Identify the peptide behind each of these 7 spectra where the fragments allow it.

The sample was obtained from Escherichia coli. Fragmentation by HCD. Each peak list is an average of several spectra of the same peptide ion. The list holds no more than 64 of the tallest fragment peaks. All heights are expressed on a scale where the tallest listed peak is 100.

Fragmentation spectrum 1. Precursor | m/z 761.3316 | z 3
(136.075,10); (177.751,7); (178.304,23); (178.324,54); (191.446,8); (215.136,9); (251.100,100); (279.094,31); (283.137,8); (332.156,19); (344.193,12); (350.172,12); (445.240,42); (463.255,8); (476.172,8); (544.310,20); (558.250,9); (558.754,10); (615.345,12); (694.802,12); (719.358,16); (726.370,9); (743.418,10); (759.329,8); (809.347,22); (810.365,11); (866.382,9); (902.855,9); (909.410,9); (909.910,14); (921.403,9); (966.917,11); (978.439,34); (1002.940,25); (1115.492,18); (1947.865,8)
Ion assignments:
- 719.358: y7
- 978.439: y10
- 1115.492: y11
- 558.250: y11++
- 809.347: y16++
- 909.410: y18++
- 966.917: y19++
- 279.094: b2
- 251.100: a2
- 215.136: int. LT
- 136.075: Imm-Y
- 558.754: y11++ iso1
- 909.910: y18++ iso1
Best match: DYADSLTENGTHGSDSVESAAR
Est. probability: 0.90

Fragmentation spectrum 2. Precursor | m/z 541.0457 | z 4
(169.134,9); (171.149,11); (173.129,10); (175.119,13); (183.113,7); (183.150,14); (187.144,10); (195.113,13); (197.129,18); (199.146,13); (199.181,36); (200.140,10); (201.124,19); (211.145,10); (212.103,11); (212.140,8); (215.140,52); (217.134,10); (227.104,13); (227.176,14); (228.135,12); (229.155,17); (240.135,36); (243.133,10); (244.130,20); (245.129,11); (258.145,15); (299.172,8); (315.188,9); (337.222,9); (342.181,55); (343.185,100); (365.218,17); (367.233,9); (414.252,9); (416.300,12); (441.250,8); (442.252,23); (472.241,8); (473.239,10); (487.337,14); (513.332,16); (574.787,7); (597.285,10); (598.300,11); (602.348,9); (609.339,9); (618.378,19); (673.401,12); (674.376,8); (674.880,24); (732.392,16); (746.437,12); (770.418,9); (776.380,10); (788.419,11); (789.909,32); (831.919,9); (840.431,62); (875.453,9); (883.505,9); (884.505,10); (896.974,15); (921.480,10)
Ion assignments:
- 175.119: y1
- 416.300: y3
- 602.348: y5
- 673.401: y6
- 875.453: y8
- 243.133: b2
- 788.419: b6
- 200.140: y3-NH3++
- 770.418: b6-H2O
- 883.505: b7-H2O
- 884.505: b7-NH3
- 442.252: b7-H2O++
- 215.140: a2
Best match: EIFLRELISNASDAADKLR
Est. probability: 0.90

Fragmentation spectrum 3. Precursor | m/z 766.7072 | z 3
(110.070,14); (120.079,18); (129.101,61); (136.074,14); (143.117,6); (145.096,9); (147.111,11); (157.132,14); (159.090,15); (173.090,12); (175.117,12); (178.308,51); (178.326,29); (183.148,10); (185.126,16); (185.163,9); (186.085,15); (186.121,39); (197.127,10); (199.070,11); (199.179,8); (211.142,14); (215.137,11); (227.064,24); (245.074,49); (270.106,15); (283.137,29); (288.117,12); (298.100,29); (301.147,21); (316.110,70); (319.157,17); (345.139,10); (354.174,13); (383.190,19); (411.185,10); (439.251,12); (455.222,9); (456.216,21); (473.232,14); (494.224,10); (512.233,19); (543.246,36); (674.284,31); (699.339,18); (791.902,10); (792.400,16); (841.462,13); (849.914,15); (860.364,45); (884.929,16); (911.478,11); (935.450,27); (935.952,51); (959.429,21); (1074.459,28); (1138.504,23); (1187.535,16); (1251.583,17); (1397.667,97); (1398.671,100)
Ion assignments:
- 147.111: y1
- 319.157: y3
- 456.216: y4
- 543.246: y5
- 674.284: y6
- 860.364: y7
- 959.429: y8
- 1074.459: y9
- 1187.535: y10
- 1397.667: y12
- 699.339: y12++
- 791.902: y14++
- 884.929: y16++
- 935.450: y17++
- 245.074: b2
- 316.110: b3
- 129.101: y1-H2O
- 301.147: y3-H2O
- 227.064: b2-H2O
- 298.100: b3-H2O
- 411.185: b4-H2O
- 512.233: b5-H2O
- 288.117: a3
- 145.096: int. TA-CO
- 157.132: int. AL-CO
- 173.090: int. TA
- 183.148: int. PL-CO
- 185.126: int. AL
- 186.121: int. GK
- 197.127: int. LT-H2O
- 211.142: int. PL
- 215.137: int. LT
- 345.139: int. TADG
- 439.251: int. PLLD
- 110.070: Imm-H
- 159.090: Imm-W
- 792.400: y14++ iso1
- 935.952: y17++ iso1
- 1398.671: y12 iso1
Best match: EDALTADGKPLLDVWMSHGDK
Est. probability: 0.99

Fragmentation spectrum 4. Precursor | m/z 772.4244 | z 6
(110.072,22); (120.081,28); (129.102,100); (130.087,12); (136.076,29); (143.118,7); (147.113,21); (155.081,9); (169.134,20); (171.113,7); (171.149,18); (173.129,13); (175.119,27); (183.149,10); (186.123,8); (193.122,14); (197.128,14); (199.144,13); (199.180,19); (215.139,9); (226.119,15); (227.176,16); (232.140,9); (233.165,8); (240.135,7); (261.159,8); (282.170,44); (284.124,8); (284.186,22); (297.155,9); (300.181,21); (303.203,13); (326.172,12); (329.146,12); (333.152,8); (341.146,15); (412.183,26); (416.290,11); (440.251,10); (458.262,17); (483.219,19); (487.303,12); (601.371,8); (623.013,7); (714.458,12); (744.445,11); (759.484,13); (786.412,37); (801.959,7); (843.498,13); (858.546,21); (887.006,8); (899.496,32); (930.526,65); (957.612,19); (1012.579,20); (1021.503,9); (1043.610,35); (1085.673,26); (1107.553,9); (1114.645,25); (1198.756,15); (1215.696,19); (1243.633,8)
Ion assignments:
- 147.113: y1
- 303.203: y3
- 416.290: y4
- 601.371: y6
- 714.458: y7
- 843.498: y8
- 930.526: y9
- 1043.610: y10
- 1114.645: y11
- 1215.696: y12
- 129.102: y1-H2O
- 130.087: y1-NH3
- 197.128: a2
- 326.172: a3
- 329.146: int. ADAA
Best match: E(-18.01)LESAGQTVVLVVRNDDVLGVIALQDTLRADAATAISELNALGVK
Est. probability: 0.60

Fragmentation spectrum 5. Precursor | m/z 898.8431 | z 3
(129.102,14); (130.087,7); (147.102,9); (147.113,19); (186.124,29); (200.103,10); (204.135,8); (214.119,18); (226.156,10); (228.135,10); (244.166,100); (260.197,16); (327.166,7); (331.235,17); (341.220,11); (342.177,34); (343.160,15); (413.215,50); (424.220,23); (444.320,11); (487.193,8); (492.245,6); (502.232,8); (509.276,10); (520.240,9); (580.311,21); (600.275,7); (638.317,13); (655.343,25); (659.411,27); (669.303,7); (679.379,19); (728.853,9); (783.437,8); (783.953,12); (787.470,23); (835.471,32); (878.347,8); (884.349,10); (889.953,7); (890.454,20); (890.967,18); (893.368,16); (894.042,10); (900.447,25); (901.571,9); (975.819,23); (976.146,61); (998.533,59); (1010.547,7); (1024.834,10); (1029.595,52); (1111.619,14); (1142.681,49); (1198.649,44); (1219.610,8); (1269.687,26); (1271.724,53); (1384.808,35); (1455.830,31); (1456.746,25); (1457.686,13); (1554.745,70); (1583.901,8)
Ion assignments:
- 147.113: y1
- 260.197: y2
- 331.235: y3
- 444.320: y4
- 659.411: y6
- 787.470: y7
- 1029.595: y9
- 1142.681: y10
- 1271.724: y11
- 1384.808: y12
- 1583.901: y14
- 1111.619: b9
- 129.102: y1-H2O
- 130.087: y1-NH3
- 342.177: int. NVQ
- 413.215: int. NVQA
Best match: EITELRRNVQALEIELQSQLALK
Est. probability: 0.99

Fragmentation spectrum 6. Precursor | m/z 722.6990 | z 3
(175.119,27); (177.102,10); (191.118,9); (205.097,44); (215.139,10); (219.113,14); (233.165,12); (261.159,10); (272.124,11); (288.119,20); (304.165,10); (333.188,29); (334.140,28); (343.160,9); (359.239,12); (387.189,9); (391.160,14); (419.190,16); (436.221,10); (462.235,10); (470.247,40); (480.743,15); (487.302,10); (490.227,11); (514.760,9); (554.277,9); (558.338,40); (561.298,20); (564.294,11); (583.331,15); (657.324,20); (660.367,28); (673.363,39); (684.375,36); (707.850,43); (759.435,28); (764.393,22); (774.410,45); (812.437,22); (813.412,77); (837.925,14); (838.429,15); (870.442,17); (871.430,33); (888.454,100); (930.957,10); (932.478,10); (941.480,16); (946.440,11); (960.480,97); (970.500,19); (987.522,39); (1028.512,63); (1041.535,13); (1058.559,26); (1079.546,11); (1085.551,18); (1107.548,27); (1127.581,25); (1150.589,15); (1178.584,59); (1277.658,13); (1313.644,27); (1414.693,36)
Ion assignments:
- 175.119: y1
- 359.239: y3
- 487.302: y4
- 558.338: y5
- 673.363: y6
- 774.410: y7
- 684.375: b6
- 813.412: b7
- 960.480: b8
- 480.743: b8++
- 1107.548: b9
- 554.277: b9++
- 1178.584: b10
- 1277.658: b11
- 871.430: y8-H2O
- 436.221: y8-H2O++
- 970.500: y9-H2O
- 1041.535: y10-H2O
- 191.118: b3-H2O++
- 932.478: a8
- 1079.546: a9
- 1150.589: a10
- 219.113: int. FA
- 288.119: int. TDA
- 387.189: int. AVN(+0.98)T
Best match: ERIEGVEFFAVN(+0.98)TDAQALR
Est. probability: 0.99

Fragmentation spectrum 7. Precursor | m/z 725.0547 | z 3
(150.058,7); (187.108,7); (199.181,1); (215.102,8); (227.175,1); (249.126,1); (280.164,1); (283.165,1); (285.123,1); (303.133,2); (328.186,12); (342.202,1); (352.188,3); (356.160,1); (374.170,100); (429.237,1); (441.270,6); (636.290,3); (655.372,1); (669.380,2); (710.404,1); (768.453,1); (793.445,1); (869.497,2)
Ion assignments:
- 150.058: y1
- 249.126: y2
- 215.102: b2
- 328.186: b3
- 441.270: b4
- 669.380: b6
- 768.453: b7
- 869.497: b8
- 187.108: a2
- 342.202: int. LLD
- 429.237: int. LDVT
Best match: DVLLLDVTPLSLGIETMGGVM
Est. probability: 0.90